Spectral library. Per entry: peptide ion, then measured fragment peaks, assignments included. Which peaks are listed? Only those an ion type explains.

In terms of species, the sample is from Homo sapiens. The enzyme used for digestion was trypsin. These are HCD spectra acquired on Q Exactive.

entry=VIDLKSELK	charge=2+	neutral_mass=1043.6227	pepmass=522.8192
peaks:
84.045 : 11 "Imm-E-H2O"
84.082 : 74 "Imm-K-NH3"
86.097 : 100 "Imm-L/I"
88.040 : 4 "Imm-D"
101.108 : 5 "Imm-K"
102.056 : 10 "Imm-E"
129.103 : 92 "y1-H2O"
130.087 : 15 "y1-NH3"
147.113 : 19 "y1"
185.165 : 51 "a2"
213.160 : 11 "b2"
242.187 : 4 "y2-H2O"
260.196 : 10 "y2"
328.187 : 10 "b3"
359.229 : 5 "y6 2+"
416.743 : 3 "y7 2+"
458.260 : 4 "y4-H2O"
473.284 : 9 "y8 2+"
476.276 : 9 "y4"
604.366 : 7 "y5"
717.452 : 6 "y6"
767.429 : 2 "b7-H2O"
832.478 : 28 "y7"
945.557 : 2 "y8"
END
Posterior probability: 99%

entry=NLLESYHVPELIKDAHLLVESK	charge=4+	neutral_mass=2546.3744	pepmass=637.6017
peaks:
199.107 : 3 "internal-PE-CO"
200.140 : 100 "a2"
209.140 : 4 "internal-HV-CO"
227.104 : 7 "internal-PE"
228.135 : 33 "b2"
234.145 : 33 "y2"
237.135 : 6 "internal-HV"
323.207 : 7 "b3-H2O"
340.188 : 16 "internal-PEL"
341.219 : 13 "b3"
345.177 : 8 "y3-H2O"
363.186 : 6 "y3"
370.152 : 4 "internal-SYH-H2O"
388.163 : 15 "internal-SYH"
413.247 : 4 "y7 2+"
448.767 : 5 "y8 2+"
462.259 : 6 "y4"
517.205 : 6 "internal-ESYH"
570.327 : 7 "y10 2+"
575.340 : 16 "y5"
688.424 : 8 "y6"
693.390 : 6 "y18 3+"
736.397 : 7 "y19 3+"
774.085 : 30 "y20 3+"
796.455 : 62 "y14 2+"
896.513 : 14 "y8"
914.521 : 13 "y16 2+"
1011.552 : 15 "y9"
1139.644 : 18 "y10"
END
Posterior probability: 99%

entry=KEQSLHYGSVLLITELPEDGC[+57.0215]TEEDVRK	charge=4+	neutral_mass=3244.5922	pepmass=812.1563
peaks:
227.103 : 15 "internal-PE"
227.176 : 13 "internal-LL"
231.098 : 18 "internal-TE"
240.134 : 3 "b2-H2O"
243.134 : 3 "internal-EL"
303.215 : 3 "y2"
326.172 : 11 "internal-ITE-H2O"
342.131 : 15 "internal-PED"
344.183 : 14 "internal-ITE"
362.194 : 5 "b6 2+"
402.282 : 22 "y3"
457.268 : 5 "internal-LITE"
472.238 : 6 "b8 2+"
506.747 : 18 "b9-H2O 2+"
515.753 : 13 "b9 2+"
556.279 : 19 "b10-H2O 2+"
559.179 : 4 "internal-PEDGC[+57.0215]"
565.287 : 30 "b10 2+"
586.319 : 6 "b5"
621.827 : 55 "b11 2+"
646.347 : 6 "y5"
669.359 : 4 "b12-H2O 2+"
678.370 : 57 "b12 2+"
708.810 : 5 "y12-H2O 2+"
709.302 : 4 "y12-NH3 2+"
717.812 : 100 "y12 2+"
723.384 : 12 "b6"
734.917 : 12 "b13 2+"
774.357 : 17 "y13 2+"
774.858 : 22 "y13 2+ isotope"
776.423 : 17 "b14-H2O 2+"
838.885 : 11 "y14 2+"
840.943 : 5 "b15-H2O 2+"
849.957 : 5 "b15 2+"
850.454 : 6 "b15 2+ isotope"
876.444 : 18 "y7"
889.399 : 20 "y15 2+"
945.947 : 16 "y16 2+"
1002.479 : 17 "y17 2+"
1093.489 : 22 "y9"
1129.558 : 16 "b10"
1208.531 : 18 "y10"
1242.646 : 15 "b11"
1337.571 : 15 "y11"
1355.722 : 12 "b12"
1417.618 : 5 "y12-NH3"
1434.622 : 76 "y12"
END
Posterior probability: 99%